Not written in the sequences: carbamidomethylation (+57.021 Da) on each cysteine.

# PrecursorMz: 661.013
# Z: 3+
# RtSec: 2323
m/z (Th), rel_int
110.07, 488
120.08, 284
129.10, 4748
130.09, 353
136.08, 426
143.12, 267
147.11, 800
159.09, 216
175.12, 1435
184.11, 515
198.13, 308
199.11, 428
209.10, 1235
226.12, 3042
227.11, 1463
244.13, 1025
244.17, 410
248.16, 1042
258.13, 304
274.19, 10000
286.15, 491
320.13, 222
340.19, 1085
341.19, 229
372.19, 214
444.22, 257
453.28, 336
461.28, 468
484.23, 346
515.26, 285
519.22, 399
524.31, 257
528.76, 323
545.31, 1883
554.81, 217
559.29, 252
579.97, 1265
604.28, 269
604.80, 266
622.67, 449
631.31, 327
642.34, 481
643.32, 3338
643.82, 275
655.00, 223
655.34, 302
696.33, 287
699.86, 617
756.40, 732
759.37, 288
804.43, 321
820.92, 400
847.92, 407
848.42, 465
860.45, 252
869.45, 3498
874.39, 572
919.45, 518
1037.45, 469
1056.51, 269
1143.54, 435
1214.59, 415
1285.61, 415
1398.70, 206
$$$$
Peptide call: DKPEILAASHDEVDNVTK [very high]
Mods: none
Molecular formula: C84H137N23O32
Matched intensity: 48%
Bonds covered: 14 of 17
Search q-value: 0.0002
Organism: Brochothrix thermosphacta
Precursor neutral mass: 1980.017 Da
Fragment assignments: 110.07 (imm H) | 129.10 (y1-H2O+) | 130.09 (y1-NH3+) | 147.11 (y1+) | 226.12 (b2-H2O+) | 227.11 (b2-NH3+) | 244.13 (b2+) | 248.16 (y2+) | 340.19 (b6-NH3++) | 341.19 (b3+) | 453.28 (int(PEIL)) | 461.28 (y4+) | 524.31 (int(PEILA)) | 528.76 (y9++) | 579.97 (y16+++) | 622.67 (y17+++) | 655.00 (precursor-H2O+++) | 655.34 (precursor-NH3+++) | 699.86 (y13++) | 756.40 (y14++) | 804.43 (y7+) | 820.92 (y15++) | 860.45 (y16-H2O++) | 869.45 (y16++) | 919.45 (y8+) | 1056.51 (y9+) | 1143.54 (y10+) | 1214.59 (y11+) | 1285.61 (y12+) | 1398.70 (y13+)

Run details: Conditions of this sample: material: bacterial cells; medium: meat simulation medium; time: exponential growth phase. Enzyme used for proteolysis: trypsin. Spectra were recorded on Q Exactive HF-X using HCD fragmentation.